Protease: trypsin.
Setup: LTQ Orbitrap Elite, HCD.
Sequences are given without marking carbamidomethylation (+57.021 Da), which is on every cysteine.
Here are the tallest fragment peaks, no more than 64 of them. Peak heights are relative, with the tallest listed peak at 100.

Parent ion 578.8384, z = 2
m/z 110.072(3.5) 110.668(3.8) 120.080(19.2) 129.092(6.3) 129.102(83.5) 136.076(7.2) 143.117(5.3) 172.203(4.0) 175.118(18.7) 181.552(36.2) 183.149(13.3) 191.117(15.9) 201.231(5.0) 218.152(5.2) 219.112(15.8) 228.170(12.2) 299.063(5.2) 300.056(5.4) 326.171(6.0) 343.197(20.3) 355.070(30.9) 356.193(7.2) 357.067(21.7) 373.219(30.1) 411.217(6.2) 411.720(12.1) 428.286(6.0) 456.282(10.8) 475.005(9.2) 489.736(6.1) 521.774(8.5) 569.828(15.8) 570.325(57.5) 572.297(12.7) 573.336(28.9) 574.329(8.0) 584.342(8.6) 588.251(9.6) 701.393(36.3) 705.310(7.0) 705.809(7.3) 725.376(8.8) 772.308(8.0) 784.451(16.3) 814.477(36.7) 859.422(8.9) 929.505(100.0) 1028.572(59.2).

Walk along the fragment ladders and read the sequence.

The precursor ion at m/z 578.8384 carries charge 2+, so its neutral mass is 1155.662 Da.

y ladder from the C-terminus, baseline water + proton = 19.018:
y1 175.118: +156.100 = R
y3 373.219: +198.101 = possibly P + T
y5 573.336: +200.117 = possibly L/I + S, or T + V
y6 701.393: +128.057 = Q
y7 814.477: +113.084 = L/I
y8 929.505: +115.028 = D
y9 1028.572: +99.067 = V
Subtracting the last y ion from MH+: 128.10 = K

The b ions, taken from the N-terminus, build up from a proton (1.007):
b2 228.170: +227.163 = possibly K + V
b3 343.197: +115.027 = D
b4 456.282: +113.085 = L/I
b5 584.342: +128.060 = Q
b7 784.451: +200.109 = possibly L/I + S, or T + V
MH+ minus water minus the last b ion: 354.21 = a gap, left open

That gives KVDLQ<gap 200.109><gap 198.101>R; these steps do not settle the rest. Leu and Ile weigh the same, so both are written L.

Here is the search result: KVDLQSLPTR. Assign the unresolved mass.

200.109 = SL (calculated 200.116)
198.101 = PT (calculated 198.100)
The whole peptide comes to 1155.661 Da, against 1155.662 measured.

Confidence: high, 99%
What each peak is:
175.118: y1
373.219: y3
573.336: y5
701.393: y6
814.477: y7
929.505: y8
1028.572: y9
228.170: b2
343.197: b3
456.282: b4
584.342: b5
784.451: b7
356.193: y3-17
326.171: b3-17
428.286: a4
569.828: precursor-18^2+
570.325: precursor-17^2+